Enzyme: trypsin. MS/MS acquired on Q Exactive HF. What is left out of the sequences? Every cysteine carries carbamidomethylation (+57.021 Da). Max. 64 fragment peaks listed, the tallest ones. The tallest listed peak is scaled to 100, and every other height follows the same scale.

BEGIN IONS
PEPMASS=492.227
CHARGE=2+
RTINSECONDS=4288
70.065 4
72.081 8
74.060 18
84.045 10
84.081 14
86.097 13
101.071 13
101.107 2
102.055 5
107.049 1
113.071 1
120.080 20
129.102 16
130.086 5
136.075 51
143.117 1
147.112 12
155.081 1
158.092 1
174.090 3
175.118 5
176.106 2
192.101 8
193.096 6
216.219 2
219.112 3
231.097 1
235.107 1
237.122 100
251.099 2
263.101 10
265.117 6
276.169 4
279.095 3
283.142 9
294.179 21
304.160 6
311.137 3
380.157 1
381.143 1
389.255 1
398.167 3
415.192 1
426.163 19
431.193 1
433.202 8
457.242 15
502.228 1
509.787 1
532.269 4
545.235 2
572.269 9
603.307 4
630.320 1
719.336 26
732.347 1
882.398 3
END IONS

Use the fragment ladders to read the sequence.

The uncharged mass of the precursor at m/z 492.227 (2+) is 982.439 Da.

From a start of water plus a proton (19.018), the y ions read from the C-terminal end:
y1 147.112: +128.094 = K
y2 294.179: +147.067 = F
y3 457.242: +163.063 = Y
y4 572.269: +115.027 = D
y5 719.336: +147.067 = F
y6 882.398: +163.062 = Y
Beyond the last y ion, up to the whole peptide (MH+): 101.05 = T

The assignment is TYFDYFK, and calculation gives its mass as 982.444 Da.

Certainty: 99%
Fragment annotation: 74.060 -> a(1); 84.081 -> imm(K-NH3); 101.107 -> imm(K); 120.080 -> imm(F); 129.102 -> y(1)-H2O; 130.086 -> y(1)-NH3; 136.075 -> imm(Y); 147.112 -> y(1); 235.107 -> internal-FD-CO; 237.122 -> a(2); 251.099 -> internal-DY-CO; 263.101 -> internal-FD; 265.117 -> b(2); 279.095 -> internal-DY; 283.142 -> internal-YF-CO; 294.179 -> y(2); 311.137 -> internal-YF; 426.163 -> internal-YFD; 457.242 -> y(3); 572.269 -> y(4); 719.336 -> y(5); 882.398 -> y(6)
Looks chimeric with: KFLKPGFEAITEAVEER/4 at m/z 491.77, with 175.118 -> y(1); 276.169 -> b(2); 304.160 -> y(2); 389.255 -> b(3); 433.202 -> y(3); 532.269 -> y(4); 603.307 -> y(5); 732.347 -> y(6)